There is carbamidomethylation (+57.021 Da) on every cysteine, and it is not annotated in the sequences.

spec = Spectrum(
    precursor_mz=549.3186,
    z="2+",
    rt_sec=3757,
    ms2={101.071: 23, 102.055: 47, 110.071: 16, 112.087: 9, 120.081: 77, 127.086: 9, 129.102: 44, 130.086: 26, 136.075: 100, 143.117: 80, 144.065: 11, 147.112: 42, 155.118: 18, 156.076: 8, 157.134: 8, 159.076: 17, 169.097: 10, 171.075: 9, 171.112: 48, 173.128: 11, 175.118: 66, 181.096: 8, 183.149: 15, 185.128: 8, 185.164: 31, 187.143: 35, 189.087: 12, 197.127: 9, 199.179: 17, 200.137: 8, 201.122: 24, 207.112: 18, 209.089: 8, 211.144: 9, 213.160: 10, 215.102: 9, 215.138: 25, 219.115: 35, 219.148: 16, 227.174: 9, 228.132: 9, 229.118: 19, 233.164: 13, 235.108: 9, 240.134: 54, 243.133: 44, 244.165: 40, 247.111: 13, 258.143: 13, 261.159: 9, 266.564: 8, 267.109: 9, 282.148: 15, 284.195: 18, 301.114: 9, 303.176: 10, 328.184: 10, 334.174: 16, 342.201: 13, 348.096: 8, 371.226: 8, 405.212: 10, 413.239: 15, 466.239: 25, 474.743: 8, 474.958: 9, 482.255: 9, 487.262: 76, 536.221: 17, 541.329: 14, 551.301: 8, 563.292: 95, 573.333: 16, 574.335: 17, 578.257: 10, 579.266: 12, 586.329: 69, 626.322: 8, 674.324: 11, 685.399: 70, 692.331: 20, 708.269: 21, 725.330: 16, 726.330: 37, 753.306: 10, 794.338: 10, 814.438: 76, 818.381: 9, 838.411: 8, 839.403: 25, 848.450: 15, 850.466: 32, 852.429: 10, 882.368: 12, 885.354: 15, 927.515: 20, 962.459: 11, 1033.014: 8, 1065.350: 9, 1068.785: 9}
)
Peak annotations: 175.12 [y1], 487.26 [y4], 586.33 [y5], 685.40 [y6], 814.44 [y7], 927.52 [y8], 171.11 [b2], 284.20 [b3], 413.24 [b4], 143.12 [a2], 328.18 [EVV internal], 342.20 [IEV internal], 102.06 [Imm-E], 112.09 [Imm-R-NH3]
Likeliest peptide: GIIEVVPNTR [99%]
Calculated mass: 1096.6241 Da
Error: -1.3 ppm
Matched intensity: 28%
Bonds covered: 6 of 9
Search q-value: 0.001
Precursor neutral mass: 1096.623 Da
Probably mixed in: GTVLFADNMK [z=2] - 147.11 [y1], 159.08 [b2], 258.14 [b3], 371.23 [b4], 578.26 [y5], 725.33 [y6], 838.41 [y7]

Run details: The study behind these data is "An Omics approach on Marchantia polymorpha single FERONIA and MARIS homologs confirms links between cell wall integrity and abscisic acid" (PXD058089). Sample source (organism): Marchantia polymorpha. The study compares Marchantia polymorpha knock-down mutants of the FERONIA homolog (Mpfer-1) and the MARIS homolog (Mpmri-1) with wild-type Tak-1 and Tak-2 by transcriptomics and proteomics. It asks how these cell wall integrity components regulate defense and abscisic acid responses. The protein sample was treated with trypsin for digestion. Fragment spectra were generated by HCD and measured on Q Exactive Plus.